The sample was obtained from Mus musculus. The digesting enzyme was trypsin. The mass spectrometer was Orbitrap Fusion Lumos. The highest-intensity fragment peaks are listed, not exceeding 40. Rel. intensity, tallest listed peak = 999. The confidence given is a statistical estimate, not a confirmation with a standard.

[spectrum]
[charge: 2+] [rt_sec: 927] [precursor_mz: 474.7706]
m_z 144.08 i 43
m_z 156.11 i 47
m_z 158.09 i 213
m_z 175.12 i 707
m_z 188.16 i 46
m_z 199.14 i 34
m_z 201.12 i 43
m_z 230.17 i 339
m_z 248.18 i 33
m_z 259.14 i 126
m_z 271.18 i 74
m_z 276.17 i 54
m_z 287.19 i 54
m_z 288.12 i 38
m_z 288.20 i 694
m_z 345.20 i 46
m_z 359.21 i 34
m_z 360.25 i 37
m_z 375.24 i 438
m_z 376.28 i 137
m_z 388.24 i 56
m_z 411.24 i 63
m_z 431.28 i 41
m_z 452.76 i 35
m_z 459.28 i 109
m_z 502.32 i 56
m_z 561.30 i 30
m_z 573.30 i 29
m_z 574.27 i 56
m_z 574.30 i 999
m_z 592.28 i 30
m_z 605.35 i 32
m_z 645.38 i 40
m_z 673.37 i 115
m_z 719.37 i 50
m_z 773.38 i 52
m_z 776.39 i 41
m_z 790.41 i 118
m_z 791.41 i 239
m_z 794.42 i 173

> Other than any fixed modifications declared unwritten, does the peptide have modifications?
Yes, it bears a TMT 6/10/11-plex tag on the N-terminus.

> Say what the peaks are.
175.12 is y(1) +R, 276.17 is y(2) +T, 375.24 is y(3) +V, 561.30 is y(5) +AD, 287.19 is b(1) +(+229.16)-G, 388.24 is b(2) +T, 459.28 is b(3) +A, 574.30 is b(4) +D, 673.37 is b(5) +V, 158.09 is y(1)-NH3, 259.14 is y(2)-NH3, 360.25 is a(2), 431.28 is a(3), 645.38 is a(5), 201.12 is internal VT, 288.12 is internal TAD, 230.17 is tag ion

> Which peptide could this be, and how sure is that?
1) (+229.16)-GTADVTR (99%)

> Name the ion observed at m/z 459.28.
mz=459.28; ion=b(3); description=the first 3 residues (GTA), charge 1+

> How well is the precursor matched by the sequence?
Theoretical m/z = 474.7692, thus error = +2.9 ppm.